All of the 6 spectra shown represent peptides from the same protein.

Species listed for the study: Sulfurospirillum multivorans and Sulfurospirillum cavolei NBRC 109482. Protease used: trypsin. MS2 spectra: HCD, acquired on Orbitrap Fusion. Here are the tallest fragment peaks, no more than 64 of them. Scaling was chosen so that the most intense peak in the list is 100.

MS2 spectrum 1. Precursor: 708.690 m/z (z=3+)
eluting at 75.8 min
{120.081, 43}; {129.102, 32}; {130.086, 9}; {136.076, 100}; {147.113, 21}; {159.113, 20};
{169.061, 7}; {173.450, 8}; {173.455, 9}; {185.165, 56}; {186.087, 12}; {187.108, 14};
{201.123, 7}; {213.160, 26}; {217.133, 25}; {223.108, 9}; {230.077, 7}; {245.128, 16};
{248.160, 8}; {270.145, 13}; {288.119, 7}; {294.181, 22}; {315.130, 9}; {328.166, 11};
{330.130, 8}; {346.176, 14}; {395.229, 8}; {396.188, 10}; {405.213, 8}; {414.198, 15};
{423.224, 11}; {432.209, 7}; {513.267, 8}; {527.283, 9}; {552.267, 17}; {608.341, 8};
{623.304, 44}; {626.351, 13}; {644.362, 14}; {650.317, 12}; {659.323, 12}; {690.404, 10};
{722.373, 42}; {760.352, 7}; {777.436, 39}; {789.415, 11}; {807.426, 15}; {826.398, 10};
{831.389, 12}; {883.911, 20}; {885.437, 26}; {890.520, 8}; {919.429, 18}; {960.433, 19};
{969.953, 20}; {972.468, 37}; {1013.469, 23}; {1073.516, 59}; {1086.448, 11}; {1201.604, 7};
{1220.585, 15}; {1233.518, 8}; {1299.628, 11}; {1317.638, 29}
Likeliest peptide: IVGSSTVYPFTSYVAEEFK
Assignment confidence: very high
Marked peaks: 120.081: imm(F), 129.102: y1-H2O, 130.086: y1-NH3, 136.076: imm(Y), 147.113: y1, 185.165: a2, 201.123: TV internal, 213.160: b2, 217.133: PF-CO internal, 245.128: PF internal, 294.181: y2, 328.166: PFT-H2O internal, 330.130: AEE internal, 346.176: PFT internal, 405.213: y3-H2O, 423.224: y3, 527.283: b6-H2O, 552.267: y4, 623.304: y5, 626.351: b7-H2O, 644.362: b7, 650.317: y11-H2O(2+), 659.323: y11(2+), 722.373: y6, 789.415: b8-H2O, 807.426: b8, 885.437: y7, 919.429: y16-NH3(2+), 972.468: y8, 1073.516: y9, 1220.585: y10, 1299.628: y11-H2O, 1317.638: y11

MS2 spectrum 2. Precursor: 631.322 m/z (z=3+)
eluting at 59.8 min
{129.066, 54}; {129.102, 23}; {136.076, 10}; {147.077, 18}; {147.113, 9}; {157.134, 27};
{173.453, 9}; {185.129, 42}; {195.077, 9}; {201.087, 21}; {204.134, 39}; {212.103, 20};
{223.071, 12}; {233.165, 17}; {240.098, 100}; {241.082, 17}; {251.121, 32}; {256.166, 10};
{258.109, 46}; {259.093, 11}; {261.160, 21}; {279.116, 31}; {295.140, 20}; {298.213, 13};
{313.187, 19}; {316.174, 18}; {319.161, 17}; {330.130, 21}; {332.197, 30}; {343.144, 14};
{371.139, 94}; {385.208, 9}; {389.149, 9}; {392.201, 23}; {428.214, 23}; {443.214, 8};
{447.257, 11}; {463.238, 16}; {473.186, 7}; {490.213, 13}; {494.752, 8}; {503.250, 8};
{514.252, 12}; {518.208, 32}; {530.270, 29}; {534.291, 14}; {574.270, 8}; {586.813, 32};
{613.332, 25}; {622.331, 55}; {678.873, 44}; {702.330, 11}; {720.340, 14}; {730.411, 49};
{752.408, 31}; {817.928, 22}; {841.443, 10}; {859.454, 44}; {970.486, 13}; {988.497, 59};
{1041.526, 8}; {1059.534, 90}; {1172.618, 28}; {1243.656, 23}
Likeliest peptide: EQMFLALAEEVPSKDGK
Assignment confidence: very high
Marked peaks: 129.102: y1-H2O, 147.113: y1, 157.134: LA-CO internal, 185.129: LA internal, 201.087: AE internal, 204.134: y2, 233.165: FL-CO internal, 240.098: b2-H2O, 241.082: b2-NH3, 251.121: MF-CO internal, 256.166: ALA internal, 258.109: b2, 259.093: EE internal, 261.160: FL internal, 279.116: MF internal, 298.213: LAL internal, 313.187: PSK internal, 316.174: y6(2+), 319.161: y3, 330.130: AEE internal, 332.197: FLA internal, 371.139: b3-H2O, 385.208: ALAE internal, 389.149: b3, 392.201: MFL internal, 428.214: PSKD internal, 443.214: LAEE internal, 447.257: y4, 463.238: MFLA internal, 494.752: y9(2+), 518.208: b4-H2O, 530.270: y10(2+), 534.291: y5, 586.813: y11(2+), 613.332: y6-H2O, 622.331: y12(2+), 678.873: y13(2+), 702.330: b6-H2O, 720.340: b6, 730.411: y7, 752.408: y14(2+), 817.928: y15(2+), 841.443: y8-H2O, 859.454: y8, 970.486: y9-H2O, 988.497: y9, 1041.526: y10-H2O, 1059.534: y10, 1172.618: y11, 1243.656: y12

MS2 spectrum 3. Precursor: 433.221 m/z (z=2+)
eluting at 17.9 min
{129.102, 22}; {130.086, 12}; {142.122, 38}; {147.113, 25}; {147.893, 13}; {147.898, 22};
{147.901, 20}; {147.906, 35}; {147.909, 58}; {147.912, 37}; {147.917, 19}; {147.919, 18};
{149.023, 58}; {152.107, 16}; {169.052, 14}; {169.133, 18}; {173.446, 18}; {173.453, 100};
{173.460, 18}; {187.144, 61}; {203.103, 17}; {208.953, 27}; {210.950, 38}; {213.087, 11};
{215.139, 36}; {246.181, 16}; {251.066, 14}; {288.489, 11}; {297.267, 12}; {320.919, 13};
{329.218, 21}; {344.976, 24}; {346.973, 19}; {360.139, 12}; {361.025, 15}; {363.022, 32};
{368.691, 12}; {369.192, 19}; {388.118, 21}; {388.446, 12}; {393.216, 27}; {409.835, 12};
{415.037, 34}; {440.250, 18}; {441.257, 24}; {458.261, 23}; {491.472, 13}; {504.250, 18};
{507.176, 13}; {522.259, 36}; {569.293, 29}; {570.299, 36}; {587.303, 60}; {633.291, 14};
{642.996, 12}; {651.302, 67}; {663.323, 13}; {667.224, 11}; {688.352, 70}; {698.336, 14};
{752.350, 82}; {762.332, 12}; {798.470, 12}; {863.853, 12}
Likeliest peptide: LTEEM(ox)VK
Assignment confidence: very high
Marked peaks: 129.102: y1-H2O, 130.086: y1-NH3, 147.113: y1, 187.144: a2, 215.139: b2, 246.181: y2, 329.218: y3-CH4SO, 360.139: TEE internal, 393.216: y3, 458.261: y4-CH4SO, 504.250: y4-H2O, 507.176: TEEM(ox) internal, 522.259: y4, 587.303: y5-CH4SO, 633.291: y5-H2O, 651.302: y5, 688.352: y6-CH4SO, 752.350: y6

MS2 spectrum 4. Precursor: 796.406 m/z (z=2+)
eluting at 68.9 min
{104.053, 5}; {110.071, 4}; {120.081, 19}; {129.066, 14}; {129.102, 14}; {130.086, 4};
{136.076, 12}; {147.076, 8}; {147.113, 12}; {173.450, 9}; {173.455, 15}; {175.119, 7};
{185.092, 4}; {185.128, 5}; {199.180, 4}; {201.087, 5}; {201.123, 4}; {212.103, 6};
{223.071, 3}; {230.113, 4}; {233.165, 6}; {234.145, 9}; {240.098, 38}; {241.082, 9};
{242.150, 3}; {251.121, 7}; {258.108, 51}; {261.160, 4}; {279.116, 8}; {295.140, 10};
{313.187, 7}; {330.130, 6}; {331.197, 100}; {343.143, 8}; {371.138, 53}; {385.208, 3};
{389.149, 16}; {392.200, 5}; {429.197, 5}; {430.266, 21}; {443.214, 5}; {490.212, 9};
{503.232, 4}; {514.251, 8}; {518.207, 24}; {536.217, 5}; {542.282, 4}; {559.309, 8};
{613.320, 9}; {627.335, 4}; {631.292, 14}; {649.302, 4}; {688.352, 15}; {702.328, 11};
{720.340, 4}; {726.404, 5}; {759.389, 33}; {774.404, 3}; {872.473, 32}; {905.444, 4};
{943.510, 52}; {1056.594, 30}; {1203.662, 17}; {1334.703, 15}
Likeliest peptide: EQMFLALAEEVPSK
Assignment confidence: very high
Marked peaks: 104.053: imm(M), 120.081: imm(F), 129.102: y1-H2O, 130.086: y1-NH3, 147.113: y1, 185.092: PS internal, 185.128: LA internal, 201.087: AE internal, 230.113: a2, 233.165: FL-CO internal, 234.145: y2, 240.098: b2-H2O, 241.082: b2-NH3, 251.121: MF-CO internal, 258.108: b2, 261.160: FL internal, 279.116: MF internal, 313.187: y3-H2O, 330.130: AEE internal, 331.197: y3, 371.138: b3-H2O, 385.208: ALAE internal, 389.149: b3, 392.200: MFL internal, 429.197: AEEV internal, 430.266: y4, 443.214: LAEE internal, 518.207: b4-H2O, 536.217: b4, 542.282: y5-NH3, 559.309: y5, 631.292: b5-H2O, 649.302: b5, 688.352: y6, 702.328: b6-H2O, 720.340: b6, 759.389: y7, 872.473: y8, 943.510: y9, 1056.594: y10, 1203.662: y11, 1334.703: y12

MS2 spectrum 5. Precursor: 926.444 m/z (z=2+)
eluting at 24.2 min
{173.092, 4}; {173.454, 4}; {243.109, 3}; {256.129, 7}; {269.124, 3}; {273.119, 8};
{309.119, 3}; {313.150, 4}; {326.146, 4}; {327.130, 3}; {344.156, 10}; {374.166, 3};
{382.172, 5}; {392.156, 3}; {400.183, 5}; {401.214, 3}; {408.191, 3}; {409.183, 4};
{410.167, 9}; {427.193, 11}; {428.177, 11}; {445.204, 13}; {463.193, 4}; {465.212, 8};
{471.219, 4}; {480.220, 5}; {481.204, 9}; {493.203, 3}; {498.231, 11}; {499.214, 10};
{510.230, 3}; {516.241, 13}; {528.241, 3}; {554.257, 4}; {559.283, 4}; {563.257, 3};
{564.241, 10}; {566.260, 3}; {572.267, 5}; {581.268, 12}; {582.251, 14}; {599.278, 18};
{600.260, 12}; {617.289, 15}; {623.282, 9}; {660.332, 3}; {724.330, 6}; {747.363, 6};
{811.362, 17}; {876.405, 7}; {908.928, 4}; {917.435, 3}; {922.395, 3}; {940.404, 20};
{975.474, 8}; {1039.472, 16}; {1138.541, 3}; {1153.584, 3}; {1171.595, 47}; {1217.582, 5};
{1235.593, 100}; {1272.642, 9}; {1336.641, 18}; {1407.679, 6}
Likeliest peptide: ATTGNATPVVESTGTGGGM(ox)K
Assignment confidence: very high
Marked peaks: 173.092: b2, 243.109: GNA internal, 256.129: b3-H2O, 273.119: TGN internal, 313.150: b4-H2O, 344.156: TGNA internal, 374.166: TTGN internal, 401.214: y5-CH4SO, 408.191: y4, 427.193: b5-H2O, 428.177: b5-NH3, 445.204: b5, 465.212: y5, 498.231: b6-H2O, 499.214: b6-NH3, 516.241: b6, 559.283: y7-CH4SO, 566.260: y6, 599.278: b7-H2O, 600.260: b7-NH3, 617.289: b7, 623.282: y7, 660.332: y8-CH4SO, 724.330: y8, 747.363: y9-CH4SO, 811.362: y9, 876.405: y10-CH4SO, 917.435: precursor-H2O(2+), 922.395: y10-H2O, 940.404: y10, 975.474: y11-CH4SO, 1039.472: y11, 1138.541: y12, 1171.595: y13-CH4SO, 1217.582: y13-H2O, 1235.593: y13, 1272.642: y14-CH4SO, 1336.641: y14, 1407.679: y15

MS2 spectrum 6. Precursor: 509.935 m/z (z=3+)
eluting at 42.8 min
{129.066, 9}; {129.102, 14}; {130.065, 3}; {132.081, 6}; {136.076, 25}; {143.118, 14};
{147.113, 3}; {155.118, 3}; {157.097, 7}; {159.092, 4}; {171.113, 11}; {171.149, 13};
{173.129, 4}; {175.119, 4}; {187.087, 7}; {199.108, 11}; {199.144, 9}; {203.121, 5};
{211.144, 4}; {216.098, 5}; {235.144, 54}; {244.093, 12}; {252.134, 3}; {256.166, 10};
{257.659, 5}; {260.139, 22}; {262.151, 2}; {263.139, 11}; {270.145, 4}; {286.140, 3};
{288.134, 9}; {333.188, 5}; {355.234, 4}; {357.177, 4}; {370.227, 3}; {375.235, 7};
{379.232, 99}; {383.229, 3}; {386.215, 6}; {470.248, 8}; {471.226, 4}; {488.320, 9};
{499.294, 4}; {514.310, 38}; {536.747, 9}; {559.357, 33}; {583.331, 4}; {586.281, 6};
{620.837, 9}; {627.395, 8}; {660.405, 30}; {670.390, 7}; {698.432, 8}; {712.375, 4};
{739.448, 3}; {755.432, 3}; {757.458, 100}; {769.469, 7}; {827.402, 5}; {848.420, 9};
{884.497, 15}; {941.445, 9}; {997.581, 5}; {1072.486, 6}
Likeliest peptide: TWNEIDAALPNRK
Assignment confidence: very high
Marked peaks: 129.102: y1-H2O, 147.113: y1, 159.092: imm(W), 257.659: y4(2+), 260.139: a2, 288.134: b2, 499.294: y9(2+), 514.310: y4, 620.837: y11(2+), 627.395: y5, 698.432: y6, 769.469: y7, 884.497: y8, 997.581: y9
Likely interfering peptide: GVVVVMNDEIHSAR (3+, m/z 509.26): 157.097: b2, 175.119: y1, 256.166: b3, 333.188: y3, 355.234: b4, 470.248: y4, 583.331: y5, 712.375: y6, 827.402: y7, 941.445: y8, 1072.486: y9

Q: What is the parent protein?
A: Phosphate ABC transporter, periplasmic phosphate-binding protein PstS (pstS, A0AA86AQI7, Sulfurospirillum multivorans).

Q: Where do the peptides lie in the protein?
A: IVGSSTVYPFTSYVAEEFK (28-46), ATTGNATPVVESTGTGGGMK (47-66), EQMFLALAEEVPSK (128-141), EQMFLALAEEVPSKDGK (128-144), TWNEIDAALPNRK (153-165), LTEEMVK (334-340).

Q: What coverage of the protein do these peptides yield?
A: The sequence coverage is 76 of 346 residues, equal to 22%.